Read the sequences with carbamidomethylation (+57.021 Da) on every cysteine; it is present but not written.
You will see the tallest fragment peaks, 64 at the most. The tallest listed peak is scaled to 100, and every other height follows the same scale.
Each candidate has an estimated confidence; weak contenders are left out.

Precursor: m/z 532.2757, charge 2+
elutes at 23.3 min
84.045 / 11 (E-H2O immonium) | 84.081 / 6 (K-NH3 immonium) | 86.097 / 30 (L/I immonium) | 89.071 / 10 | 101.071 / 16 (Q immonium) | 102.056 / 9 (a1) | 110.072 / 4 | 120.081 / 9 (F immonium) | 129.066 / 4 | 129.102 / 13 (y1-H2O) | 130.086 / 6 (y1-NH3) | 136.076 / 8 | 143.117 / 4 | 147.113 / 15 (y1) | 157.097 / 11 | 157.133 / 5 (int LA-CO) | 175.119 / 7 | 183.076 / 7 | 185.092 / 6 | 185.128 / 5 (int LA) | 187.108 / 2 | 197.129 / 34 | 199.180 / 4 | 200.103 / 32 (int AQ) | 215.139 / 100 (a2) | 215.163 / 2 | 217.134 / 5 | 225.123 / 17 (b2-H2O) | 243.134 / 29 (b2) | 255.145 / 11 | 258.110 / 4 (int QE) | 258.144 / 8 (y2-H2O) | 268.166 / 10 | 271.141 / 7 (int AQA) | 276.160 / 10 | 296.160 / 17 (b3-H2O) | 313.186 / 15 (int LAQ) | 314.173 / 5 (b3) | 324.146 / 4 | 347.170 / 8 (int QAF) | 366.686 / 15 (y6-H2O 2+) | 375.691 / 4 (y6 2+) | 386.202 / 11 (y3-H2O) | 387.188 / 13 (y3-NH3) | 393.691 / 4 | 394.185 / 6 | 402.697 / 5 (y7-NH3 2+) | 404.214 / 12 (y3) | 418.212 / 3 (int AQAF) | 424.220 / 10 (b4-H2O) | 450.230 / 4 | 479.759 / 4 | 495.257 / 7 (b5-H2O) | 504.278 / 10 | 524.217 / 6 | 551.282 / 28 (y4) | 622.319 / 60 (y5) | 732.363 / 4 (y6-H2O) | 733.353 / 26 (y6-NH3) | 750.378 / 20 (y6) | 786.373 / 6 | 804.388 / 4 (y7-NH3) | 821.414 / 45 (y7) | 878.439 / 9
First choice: ELAQAFQEK, almost certain
Molecular formula: C47H74N12O16; Precursor mass error: +2.1 ppm; Backbone bonds with an ion: 6 of 8; Residues the ladder does not order: E1-L2, Q7-E8

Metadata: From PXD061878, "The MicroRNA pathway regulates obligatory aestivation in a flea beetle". Biological source: Psylliodes chrysocephalus. Conditions of this sample: material: whole body, adult females (pool of 4). Protease: trypsin. Which instrument and fragmentation? Q Exactive and HCD.